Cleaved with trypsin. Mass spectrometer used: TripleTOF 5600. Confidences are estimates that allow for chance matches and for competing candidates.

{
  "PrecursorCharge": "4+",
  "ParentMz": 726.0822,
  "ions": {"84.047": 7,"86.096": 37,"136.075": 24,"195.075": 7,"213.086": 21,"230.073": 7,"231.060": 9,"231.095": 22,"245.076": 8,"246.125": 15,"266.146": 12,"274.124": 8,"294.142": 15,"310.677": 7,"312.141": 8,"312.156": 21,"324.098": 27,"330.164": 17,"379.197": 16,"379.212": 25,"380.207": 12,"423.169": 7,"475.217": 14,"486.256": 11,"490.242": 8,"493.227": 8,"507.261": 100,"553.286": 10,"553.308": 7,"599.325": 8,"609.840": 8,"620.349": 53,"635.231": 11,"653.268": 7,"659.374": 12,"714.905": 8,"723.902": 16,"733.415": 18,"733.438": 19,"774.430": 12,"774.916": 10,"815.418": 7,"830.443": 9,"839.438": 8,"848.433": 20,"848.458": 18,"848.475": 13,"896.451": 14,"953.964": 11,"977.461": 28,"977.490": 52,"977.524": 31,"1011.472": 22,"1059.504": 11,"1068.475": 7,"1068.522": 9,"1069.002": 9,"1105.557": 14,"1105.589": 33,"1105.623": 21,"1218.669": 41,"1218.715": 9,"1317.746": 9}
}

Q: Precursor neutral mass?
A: In daltons, 2900.300, from (m/z − 1.00728) × 4.

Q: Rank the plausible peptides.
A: ETVYC[Carbamidomethyl]LNDDDETEVLKEDIIQGFR
Conf.: 0.99

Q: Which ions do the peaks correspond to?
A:
mz,ion
379.212,y3
507.261,y4
620.349,y5
310.677,y5 2+
733.438,y6
848.458,y7
977.490,y8
1105.589,y9
553.308,y9 2+
1218.669,y10
609.840,y10 2+
1317.746,y11
659.374,y11 2+
723.902,y12 2+
774.430,y13 2+
896.451,y15 2+
953.964,y16 2+
1011.472,y17 2+
1068.522,y18 2+
231.095,b2
330.164,b3
493.227,b4
653.268,b5
490.242,y4-NH3
830.443,y7-H2O
714.905,y12-H2O 2+
1059.504,y18-H2O 2+
213.086,b2-H2O
312.156,b3-H2O
475.217,b4-H2O
231.060,internal DD
245.076,internal DE
324.098,internal YC[Carbamidomethyl]
423.169,internal VYC[Carbamidomethyl]
486.256,internal LKED
86.096,imm L/I
136.075,imm Y

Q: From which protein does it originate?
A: X-ray repair cross-complementing protein 5 (XRCC5, P13010), residues 292 to 315.